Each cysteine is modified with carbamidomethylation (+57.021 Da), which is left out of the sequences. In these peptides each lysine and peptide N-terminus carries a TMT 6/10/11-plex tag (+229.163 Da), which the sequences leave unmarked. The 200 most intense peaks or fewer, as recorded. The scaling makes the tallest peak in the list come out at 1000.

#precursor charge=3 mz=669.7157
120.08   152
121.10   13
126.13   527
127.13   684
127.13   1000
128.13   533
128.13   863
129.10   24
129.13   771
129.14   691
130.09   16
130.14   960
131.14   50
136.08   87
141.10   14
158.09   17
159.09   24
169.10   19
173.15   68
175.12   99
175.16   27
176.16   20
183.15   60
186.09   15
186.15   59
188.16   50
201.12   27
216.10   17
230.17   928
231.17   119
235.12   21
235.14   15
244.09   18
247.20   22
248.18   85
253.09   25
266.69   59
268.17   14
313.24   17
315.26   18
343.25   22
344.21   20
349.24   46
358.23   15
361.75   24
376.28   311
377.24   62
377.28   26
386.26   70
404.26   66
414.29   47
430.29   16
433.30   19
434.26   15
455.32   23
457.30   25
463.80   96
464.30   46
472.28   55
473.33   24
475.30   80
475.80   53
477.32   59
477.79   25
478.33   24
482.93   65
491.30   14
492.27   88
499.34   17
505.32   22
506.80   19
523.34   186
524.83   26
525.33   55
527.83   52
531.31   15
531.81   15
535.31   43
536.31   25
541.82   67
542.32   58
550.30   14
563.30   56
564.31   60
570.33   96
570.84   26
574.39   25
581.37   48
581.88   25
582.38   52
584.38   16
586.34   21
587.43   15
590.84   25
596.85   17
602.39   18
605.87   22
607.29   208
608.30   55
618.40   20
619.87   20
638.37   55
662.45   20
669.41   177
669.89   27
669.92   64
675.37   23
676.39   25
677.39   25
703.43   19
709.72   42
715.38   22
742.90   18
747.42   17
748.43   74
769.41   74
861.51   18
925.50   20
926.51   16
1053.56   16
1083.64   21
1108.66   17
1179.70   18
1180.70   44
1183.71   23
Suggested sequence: KYGFQGVMDFK 99%
Modified residues: only the fixed ones; Calculated monoisotopic mass: 2006.1268 Da; Share of listed intensity explained: 71%; Taxon: Mus musculus; Stretches of unproven order: Y2-G3
Ion assignments: 120.08 is imm(F), 126.13 is reporter, 127.13 is reporter, 127.13 is reporter, 128.13 is reporter, 128.13 is reporter, 129.13 is reporter, 129.14 is reporter, 130.14 is reporter, 131.14 is reporter, 136.08 is imm(Y), 230.17 is intact tag, 231.17 is intact tag 13C, 376.28 is y1, 377.28 is y1 13C, 404.26 is b3++, 477.79 is b4++, 523.34 is y2, 541.82 is b5++, 542.32 is b5++ 13C, 570.33 is b6++, 570.84 is b6++ 13C, 587.43 is b1, 619.87 is b7++, 638.37 is y3, 676.39 is b8-H2O++, 742.90 is b9++, 769.41 is y4, 925.50 is y6, 926.51 is y6 13C, 1053.56 is y7

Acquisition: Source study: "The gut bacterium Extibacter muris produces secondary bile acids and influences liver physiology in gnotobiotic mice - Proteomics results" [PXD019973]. The sample analysed here came from Mus musculus. Experimental condition: material: liver. Proteins were digested with trypsin. MS used: Q Exactive HF.